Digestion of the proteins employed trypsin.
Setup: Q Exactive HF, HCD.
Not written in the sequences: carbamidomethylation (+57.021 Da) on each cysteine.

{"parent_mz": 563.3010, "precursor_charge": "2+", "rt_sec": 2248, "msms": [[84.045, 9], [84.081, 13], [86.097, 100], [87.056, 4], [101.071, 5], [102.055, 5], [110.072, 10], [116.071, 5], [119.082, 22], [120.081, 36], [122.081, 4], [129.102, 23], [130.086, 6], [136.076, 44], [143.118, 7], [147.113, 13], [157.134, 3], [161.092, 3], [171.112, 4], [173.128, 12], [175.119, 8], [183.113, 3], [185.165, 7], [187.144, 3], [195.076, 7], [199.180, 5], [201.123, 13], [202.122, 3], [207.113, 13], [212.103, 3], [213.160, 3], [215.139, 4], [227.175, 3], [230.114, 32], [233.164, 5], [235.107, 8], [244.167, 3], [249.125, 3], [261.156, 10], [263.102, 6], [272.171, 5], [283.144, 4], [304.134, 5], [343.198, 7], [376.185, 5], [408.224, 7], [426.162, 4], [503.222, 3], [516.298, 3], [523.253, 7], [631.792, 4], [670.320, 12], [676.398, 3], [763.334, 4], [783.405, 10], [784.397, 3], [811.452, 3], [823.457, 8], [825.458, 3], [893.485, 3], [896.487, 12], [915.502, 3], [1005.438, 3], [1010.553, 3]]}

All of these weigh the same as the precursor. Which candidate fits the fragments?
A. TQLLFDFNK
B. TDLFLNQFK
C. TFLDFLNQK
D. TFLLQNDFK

Option A. Matches among the b and y ions: 9 for A, 1 for B, 2 for C and 3 for D.

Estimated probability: 0.99
Fragment ions: Imm-Q-NH3 (84.045); Imm-K-NH3 (84.081); Imm-L/I (86.097); Imm-N (87.056); Imm-Q (101.071); Imm-F (120.081); y1-H2O (129.102); y1-NH3 (130.086); y1 (147.113); internal LL-CO (199.180); a2 (202.122); b2-H2O (212.103); internal LL (227.175); b2 (230.114); internal FD-CO (235.107); y2 (261.156); internal FD (263.102); b3 (343.198); internal LFD (376.185); y3 (408.224); y4 (523.253); y5 (670.320); y6 (783.405); y7 (896.487)